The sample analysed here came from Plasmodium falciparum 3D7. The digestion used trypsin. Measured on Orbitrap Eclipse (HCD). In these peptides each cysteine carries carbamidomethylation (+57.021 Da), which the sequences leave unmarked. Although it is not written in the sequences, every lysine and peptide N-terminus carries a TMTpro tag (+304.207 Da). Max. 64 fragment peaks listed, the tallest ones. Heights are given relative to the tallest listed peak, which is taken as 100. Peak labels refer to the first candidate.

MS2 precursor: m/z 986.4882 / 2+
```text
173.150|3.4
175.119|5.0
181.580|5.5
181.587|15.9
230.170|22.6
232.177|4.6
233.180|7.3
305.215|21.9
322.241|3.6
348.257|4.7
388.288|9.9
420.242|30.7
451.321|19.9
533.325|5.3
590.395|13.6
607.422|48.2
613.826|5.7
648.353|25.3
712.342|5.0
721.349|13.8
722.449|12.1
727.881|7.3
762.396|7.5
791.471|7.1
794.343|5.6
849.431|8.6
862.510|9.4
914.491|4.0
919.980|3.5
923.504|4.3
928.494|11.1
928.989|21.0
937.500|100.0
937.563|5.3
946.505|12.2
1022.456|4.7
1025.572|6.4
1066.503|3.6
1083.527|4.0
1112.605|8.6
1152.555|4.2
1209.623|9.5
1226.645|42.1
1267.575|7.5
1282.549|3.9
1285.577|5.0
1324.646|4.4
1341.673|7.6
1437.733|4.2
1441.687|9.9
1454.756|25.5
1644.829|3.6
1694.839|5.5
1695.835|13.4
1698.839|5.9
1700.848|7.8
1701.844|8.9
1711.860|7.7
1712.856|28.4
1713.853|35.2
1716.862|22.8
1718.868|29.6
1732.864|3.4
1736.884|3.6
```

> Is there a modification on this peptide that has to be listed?
Yep: phosphorylation on S8.

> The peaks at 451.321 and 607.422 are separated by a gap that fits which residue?
A gap of 156.101 fits arginine (R), residue mass 156.101.

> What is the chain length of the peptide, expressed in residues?
A total of 11 residues.

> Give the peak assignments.
451.32 y1
607.42 y2
722.45 y3
420.24 b1
533.33 b2
648.35 b3
762.40 b4
849.43 b5
1083.53 b7
590.40 y2-NH3
791.47 y4-H3PO4
862.51 y5-H3PO4
1025.57 y6-H3PO4
1112.61 y7-H3PO4
1226.65 y8-H3PO4
613.83 y8-H3PO4^2
1341.67 y9-H3PO4
1454.76 y10-H3PO4
727.88 y10-H3PO4^2
1066.50 b7-NH3
1152.56 b8-H3PO4
1267.58 b9-H3PO4
712.34 b10-H3PO4^2
937.50 prec-H3PO4^2
305.22 whole tag

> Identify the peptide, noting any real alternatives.
DLDNSYAS(+79.97)DRK 0.99

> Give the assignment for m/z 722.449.
The peak at m/z 722.449 is the ion y3, which here means the last 3 residues (DRK), charge 1+.